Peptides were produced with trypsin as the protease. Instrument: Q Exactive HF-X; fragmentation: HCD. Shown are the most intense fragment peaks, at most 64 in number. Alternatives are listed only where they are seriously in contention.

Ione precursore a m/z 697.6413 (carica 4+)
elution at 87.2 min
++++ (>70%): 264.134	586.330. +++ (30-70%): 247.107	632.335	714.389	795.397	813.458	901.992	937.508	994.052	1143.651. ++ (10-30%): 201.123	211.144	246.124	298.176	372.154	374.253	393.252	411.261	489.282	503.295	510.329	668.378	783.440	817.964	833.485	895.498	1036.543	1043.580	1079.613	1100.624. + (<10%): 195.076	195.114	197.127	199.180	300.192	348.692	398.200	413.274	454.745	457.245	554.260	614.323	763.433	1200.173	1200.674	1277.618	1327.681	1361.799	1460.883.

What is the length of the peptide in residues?
The peptide has 24 residues.

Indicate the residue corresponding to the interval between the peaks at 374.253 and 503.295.
Subtraction gives 129.042, which matches the residue mass of glutamate (E) (129.043).

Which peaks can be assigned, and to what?
| m/z | ion |
|---|---|
| 201.123 | int IS |
| 211.144 | int PI |
| 264.134 | a2 |
| 298.176 | int PIS |
| 300.192 | int SLV |
| 372.154 | b3-NH3 |
| 374.253 | y3 |
| 398.200 | y6 2+ |
| 411.261 | int PISL |
| 413.274 | int ISLV |
| 454.745 | y7 2+ |
| 503.295 | y4 |
| 510.329 | int PISLV |
| 614.323 | y5-H2O |
| 632.335 | y5 |
| 783.440 | b7-H2O |
| 795.397 | y6 |
| 817.964 | b15-H2O 2+ |
| 901.992 | y15 2+ |
| 937.508 | y16 2+ |
| 994.052 | y17 2+ |
| 1036.543 | y8 |
| 1043.580 | y18 2+ |
| 1143.651 | y20 2+ |
| 1200.173 | y21 2+ |
| 1200.674 | y21 2+ isotope |

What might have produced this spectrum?
1) QYPISLVLAPTRELAVQIYEEARK: confident

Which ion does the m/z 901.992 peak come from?
m/z 901.992 is due to y15 2+, that is, the last 15 residues (PTRELAVQIYEEARK), charge 2+.